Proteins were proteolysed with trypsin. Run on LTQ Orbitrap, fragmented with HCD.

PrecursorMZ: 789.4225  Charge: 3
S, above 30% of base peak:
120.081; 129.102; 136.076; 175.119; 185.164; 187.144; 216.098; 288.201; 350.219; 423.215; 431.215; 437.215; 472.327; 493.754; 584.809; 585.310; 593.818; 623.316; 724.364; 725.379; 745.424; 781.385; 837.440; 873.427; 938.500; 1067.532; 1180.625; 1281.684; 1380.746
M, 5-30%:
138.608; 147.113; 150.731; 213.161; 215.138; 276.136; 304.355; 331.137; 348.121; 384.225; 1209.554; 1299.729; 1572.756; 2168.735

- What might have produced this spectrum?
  {"VLHEAEGHIVTLETLTGEVYR": "99%"}

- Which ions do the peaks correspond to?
  136.076 (Imm-Y); 175.119 (y1); 185.164 (a2); 187.144 (int TL-CO); 213.161 (b2); 215.138 (int TL); 350.219 (b3); 437.215 (b8++); 493.754 (b9++); 584.809 (b11-H2O++); 585.310 (b11-H2O++ isotope); 593.818 (b11++); 623.316 (y5); 724.364 (y6); 837.440 (y7); 873.427 (b8); 938.500 (y8); 1067.532 (y9); 1180.625 (y10); 1281.684 (y11); 1299.729 (b12); 1380.746 (y12)

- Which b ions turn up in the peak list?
  b2, b3, b8, b9, b11 and b12.

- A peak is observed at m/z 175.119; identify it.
  Peak at m/z 175.119, assigned y1: the last residue (R), charge 1+.

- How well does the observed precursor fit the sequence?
  A theoretical m/z of 789.4165 puts the error at +7.6 ppm.